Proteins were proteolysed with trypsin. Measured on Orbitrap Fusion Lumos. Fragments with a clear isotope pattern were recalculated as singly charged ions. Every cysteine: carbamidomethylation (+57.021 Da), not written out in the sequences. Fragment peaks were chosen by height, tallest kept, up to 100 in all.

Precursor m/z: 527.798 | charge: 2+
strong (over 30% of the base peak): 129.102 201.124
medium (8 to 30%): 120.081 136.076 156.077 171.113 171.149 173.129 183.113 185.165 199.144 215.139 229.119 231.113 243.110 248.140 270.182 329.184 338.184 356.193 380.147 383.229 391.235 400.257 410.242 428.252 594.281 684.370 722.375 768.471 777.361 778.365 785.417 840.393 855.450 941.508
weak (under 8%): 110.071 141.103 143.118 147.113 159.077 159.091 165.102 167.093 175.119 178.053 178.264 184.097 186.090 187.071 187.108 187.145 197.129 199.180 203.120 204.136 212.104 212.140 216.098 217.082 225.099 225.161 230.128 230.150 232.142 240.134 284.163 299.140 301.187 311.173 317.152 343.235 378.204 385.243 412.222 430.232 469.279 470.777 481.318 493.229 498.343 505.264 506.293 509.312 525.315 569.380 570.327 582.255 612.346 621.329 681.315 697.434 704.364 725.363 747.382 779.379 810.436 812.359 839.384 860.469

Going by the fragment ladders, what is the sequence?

The uncharged mass of the precursor at m/z 527.798 (2+) is 1053.581 Da.

Beginning at water plus a proton (19.018), read the y ions from the C-terminus:
y1 156.077: +137.059 = H
y2 243.110: +87.033 = S
y3 356.193: +113.083 = L/I
y4 469.279: +113.086 = L/I
y5 570.327: +101.048 = T
y6 684.370: +114.043 = N
y7 785.417: +101.047 = T
y ion 941.508: +156.091 = perhaps R, or G + V (order unknown)
The gap from the last y ion to the whole peptide (MH+) is 113.08, which corresponds to L/I

Stepping through the b ions from the N-terminus, beginning from a proton (1.007):
b2 171.113: +170.106 = perhaps A + V, or G + L/I (order unknown)
b3 270.182: +99.069 = V

Across the two ladders, b 171.113 to the complement of y 941.508: 57.03 = G

matched_peptide = LGVTNTIISH; calculated_mass = 1053.582 Da. The steps do not tell L from I, so the letters chosen there are not shown by the ladders.

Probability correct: 99%
Fragment annotation:
ion	m/z
imm. H	110.07
a2	143.12
y1	156.08
b2	171.11
y2-18	225.10
y2	243.11
b3	270.18
y3-18	338.18
y3	356.19
y4	469.28
y5	570.33
y6	684.37
y7	785.42
y9	941.51